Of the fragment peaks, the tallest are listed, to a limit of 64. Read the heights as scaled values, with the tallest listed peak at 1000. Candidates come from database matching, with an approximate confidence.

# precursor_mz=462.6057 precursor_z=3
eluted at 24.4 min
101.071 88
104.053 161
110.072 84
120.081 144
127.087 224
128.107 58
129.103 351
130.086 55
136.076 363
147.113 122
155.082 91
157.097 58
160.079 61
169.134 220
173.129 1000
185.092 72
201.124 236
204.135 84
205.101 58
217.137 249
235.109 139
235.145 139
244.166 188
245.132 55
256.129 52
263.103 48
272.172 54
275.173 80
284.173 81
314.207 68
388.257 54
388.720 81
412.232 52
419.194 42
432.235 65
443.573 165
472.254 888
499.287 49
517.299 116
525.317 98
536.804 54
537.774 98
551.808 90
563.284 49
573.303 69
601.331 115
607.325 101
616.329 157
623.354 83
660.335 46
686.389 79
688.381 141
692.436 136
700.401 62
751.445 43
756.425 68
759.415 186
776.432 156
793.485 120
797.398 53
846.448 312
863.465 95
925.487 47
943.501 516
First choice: LSLKAGDAIEIAGK (50%); LSIKAGDAIEIAGK (50%)
Neutral mass: 1384.795 Da
Matched peaks for the first candidate:
* 147.113 = y1
* 204.135 = y2
* 275.173 = y3
* 388.257 = y4
* 517.299 = y5
* 536.804 = y11²⁺
* 201.124 = b2
* 314.207 = b3
* 756.425 = b8
* 129.103 = y1-H2O
* 130.086 = y1-NH3
* 499.287 = y5-H2O
* 173.129 = a2
Looks chimeric with: TVLMPSAYIQHK (3+), giving y2 284.173, y3 412.232, y4 525.317, y5 688.381, y6 759.415, y7 846.448, y8 943.501

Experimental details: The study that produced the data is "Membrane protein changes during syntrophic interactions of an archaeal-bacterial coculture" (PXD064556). The study's record names Nitratidesulfovibrio vulgaris str. Hildenborough and Methanococcus maripaludis S2. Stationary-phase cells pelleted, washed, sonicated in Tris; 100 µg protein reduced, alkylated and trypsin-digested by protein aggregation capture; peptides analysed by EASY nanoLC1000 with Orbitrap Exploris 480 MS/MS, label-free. For digestion, trypsin was used. Mass spectrometer: Orbitrap Exploris 480. Fragmentation method: HCD.